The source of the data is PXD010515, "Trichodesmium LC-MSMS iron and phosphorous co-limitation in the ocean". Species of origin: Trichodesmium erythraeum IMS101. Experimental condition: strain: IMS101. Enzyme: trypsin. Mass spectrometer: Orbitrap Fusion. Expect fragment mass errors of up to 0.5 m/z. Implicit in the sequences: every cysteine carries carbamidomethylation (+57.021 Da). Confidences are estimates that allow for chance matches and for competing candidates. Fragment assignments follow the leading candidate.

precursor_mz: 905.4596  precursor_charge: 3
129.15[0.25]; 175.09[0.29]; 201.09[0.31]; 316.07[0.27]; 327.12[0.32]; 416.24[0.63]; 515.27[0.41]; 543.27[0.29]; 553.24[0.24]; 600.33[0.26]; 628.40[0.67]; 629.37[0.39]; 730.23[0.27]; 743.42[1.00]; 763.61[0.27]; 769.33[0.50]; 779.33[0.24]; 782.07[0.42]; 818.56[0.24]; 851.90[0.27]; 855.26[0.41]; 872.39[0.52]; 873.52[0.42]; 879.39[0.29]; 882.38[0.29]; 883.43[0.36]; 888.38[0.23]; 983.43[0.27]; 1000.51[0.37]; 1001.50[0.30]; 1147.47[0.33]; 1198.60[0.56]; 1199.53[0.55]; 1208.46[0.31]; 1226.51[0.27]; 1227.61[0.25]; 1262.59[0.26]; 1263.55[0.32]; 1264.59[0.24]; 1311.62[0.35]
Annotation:
* 175.09 = y1 +R
* 416.24 = y3 +QL
* 515.27 = y4 +V
* 628.40 = y5 +L
* 743.42 = y6 +D
* 872.39 = y7 +E
* 1000.51 = y8 +Q
* 1147.47 = y9 +M[Oxidation]
* 1262.59 = y10 +D
* 201.09 = b2 +AE
* 316.07 = b3 +D
* 769.33 = b7
* 882.38 = b8 +L
* 1226.51 = b11 +EQS
* 779.33 = y13-H2O++
* 983.43 = a9 or y8-NH3
* 1001.50 = y8 isotope
* 1227.61 = b11 isotope
Peptide call: AEDPEKVLEQSIIDM[Oxidation]QEDLVQLR (99%)
Modifications: oxidation on M15; Molecular formula: C115H192N30O43S; Error: +3.3 ppm; Explained intensity: 50%; Backbone bonds with an ion: 14 of 22; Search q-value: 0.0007; Protein: Phage shock protein A, PspA (Tery_4082, Q10XD3); Species: Trichodesmium erythraeum; Observed mass: 2713.357 Da